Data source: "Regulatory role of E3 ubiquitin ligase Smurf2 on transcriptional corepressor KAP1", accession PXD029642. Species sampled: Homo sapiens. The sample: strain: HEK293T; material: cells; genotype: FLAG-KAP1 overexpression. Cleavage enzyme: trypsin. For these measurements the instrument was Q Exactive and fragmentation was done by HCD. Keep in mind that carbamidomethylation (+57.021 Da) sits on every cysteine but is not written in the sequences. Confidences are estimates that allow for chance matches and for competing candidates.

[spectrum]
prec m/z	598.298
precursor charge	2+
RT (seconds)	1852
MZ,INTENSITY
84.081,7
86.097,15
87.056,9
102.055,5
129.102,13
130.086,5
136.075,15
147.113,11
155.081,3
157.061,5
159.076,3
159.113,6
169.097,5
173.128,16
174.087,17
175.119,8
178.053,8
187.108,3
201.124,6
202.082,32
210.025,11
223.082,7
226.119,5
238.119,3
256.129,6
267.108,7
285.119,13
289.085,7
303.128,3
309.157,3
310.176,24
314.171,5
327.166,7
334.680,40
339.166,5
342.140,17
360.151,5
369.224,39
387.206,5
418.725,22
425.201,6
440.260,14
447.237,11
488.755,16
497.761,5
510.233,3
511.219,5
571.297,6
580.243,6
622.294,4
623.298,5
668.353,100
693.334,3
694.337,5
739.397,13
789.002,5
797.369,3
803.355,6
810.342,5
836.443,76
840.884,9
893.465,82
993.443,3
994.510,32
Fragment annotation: 87.056 is a1+; 155.081 is int(GP); 159.076 is int(TG); 169.097 is int(PA); 174.087 is a2+; 175.119 is y1+; 202.082 is b2+; 226.119 is int(GPA); 238.119 is int(TGP-H2O); 256.129 is int(TGP); 285.119 is b3-H2O+; 303.128 is b3+; 327.166 is int(TGPA); 334.680 is y6++; 342.140 is b4-H2O+; 360.151 is b4+; 369.224 is y3+; 418.725 is y8++; 440.260 is y4+; 447.237 is y9++; 488.755 is y10-H2O++; 497.761 is y10++; 510.233 is b6-H2O+; 511.219 is b6-NH3+; 571.297 is y5+; 668.353 is y6+; 739.397 is y7+; 810.342 is b9-NH3+; 836.443 is y8+; 893.465 is y9+; 994.510 is y10+
Sequence: NSTGPAPMAPPR
Chance of being right: 99%
Modifications: none | Calculated mass: 1194.5815 Da | Share of listed intensity explained: 71% | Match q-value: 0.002 | Observed mass: 1194.581 Da | Cleavage: one end was not made by the enzyme | Residues the ladder does not order: N1-S2